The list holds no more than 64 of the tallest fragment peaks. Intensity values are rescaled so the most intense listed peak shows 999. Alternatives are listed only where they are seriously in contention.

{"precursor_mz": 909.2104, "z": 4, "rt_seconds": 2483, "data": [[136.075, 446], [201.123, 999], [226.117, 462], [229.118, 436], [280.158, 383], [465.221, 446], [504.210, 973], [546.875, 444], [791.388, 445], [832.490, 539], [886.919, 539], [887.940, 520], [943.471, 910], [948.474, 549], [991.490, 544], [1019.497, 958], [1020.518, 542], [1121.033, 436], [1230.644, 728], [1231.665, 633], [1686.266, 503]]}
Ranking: {"DLEAYKVEAPQYDIILNANENPWDFPEALKK": 0.60}
Identified fragments:
832.490: y7
1230.644: y10
886.919: y15++
943.471: y16++
229.118: b2
948.474: b8
1019.497: b9
991.490: y17-NH3++
201.123: a2
226.117: PQ internal
504.210: PQYD internal
136.075: Imm-Y

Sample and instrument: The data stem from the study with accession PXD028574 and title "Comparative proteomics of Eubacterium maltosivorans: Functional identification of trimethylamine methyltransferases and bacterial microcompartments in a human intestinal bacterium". Species of origin: Eubacterium maltosivorans. Cell pellets were sonicated, reduced (DTT), denatured (urea), alkylated (acrylamide), cleaned up by PAC on speedbeads, trypsin-digested overnight; peptides analysed by nanoLC-MS/MS on an Orbitrap Exploris 480. Recorded for this sample: material: cells; medium: basal medium with 2.5 g/L peptone and 2.5 g/L yeast extract; time: late exponential phase. Enzyme used for proteolysis: trypsin. Tandem mass spectra were obtained on Orbitrap Exploris 480 by means of HCD fragmentation.